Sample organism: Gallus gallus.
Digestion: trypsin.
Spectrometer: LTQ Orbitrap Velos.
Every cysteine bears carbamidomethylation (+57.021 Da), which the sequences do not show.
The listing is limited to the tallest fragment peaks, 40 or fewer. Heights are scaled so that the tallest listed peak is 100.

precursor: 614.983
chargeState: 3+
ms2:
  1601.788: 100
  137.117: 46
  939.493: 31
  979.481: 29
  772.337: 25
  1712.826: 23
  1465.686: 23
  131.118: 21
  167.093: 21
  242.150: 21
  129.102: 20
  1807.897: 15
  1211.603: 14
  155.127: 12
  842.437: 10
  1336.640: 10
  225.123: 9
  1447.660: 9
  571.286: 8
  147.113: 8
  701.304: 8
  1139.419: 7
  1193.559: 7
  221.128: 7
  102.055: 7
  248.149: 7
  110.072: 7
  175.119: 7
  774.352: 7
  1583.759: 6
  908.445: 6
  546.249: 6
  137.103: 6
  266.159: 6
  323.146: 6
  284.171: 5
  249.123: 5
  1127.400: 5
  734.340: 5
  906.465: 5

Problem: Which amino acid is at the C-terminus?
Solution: Lysine (K)

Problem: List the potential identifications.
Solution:
  LQK(+8)ELEDAK(+8)ADCAAEK(+8): 99%

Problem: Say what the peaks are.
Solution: [(155.127, "y1"), (284.171, "y2"), (701.304, "y6"), (772.337, "y7"), (908.445, "y8"), (979.481, "y9"), (1336.640, "y12"), (1465.686, "y13"), (1601.788, "y14"), (242.150, "b2"), (137.117, "y1-H2O"), (266.159, "y2-H2O"), (1447.660, "y13-H2O"), (1583.759, "y14-H2O"), (1712.826, "y15-NH3"), (225.123, "b2-NH3"), (102.055, "imm E")]

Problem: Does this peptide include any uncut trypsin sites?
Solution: Missed cleavages: none.

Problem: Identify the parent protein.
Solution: Nuclear mitotic apparatus protein 1 (NUMA1, A0A8V0XFM5), residues 1160 to 1175 (other genes whose proteins hold it: 1).

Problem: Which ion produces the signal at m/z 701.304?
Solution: What appears at m/z 701.304 is y6, namely the last 6 residues (DCAAEK), charge 1+.

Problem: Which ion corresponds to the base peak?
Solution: It is y14 at m/z 1601.788: the last 14 residues (KELEDAKADCAAEK), charge 1+.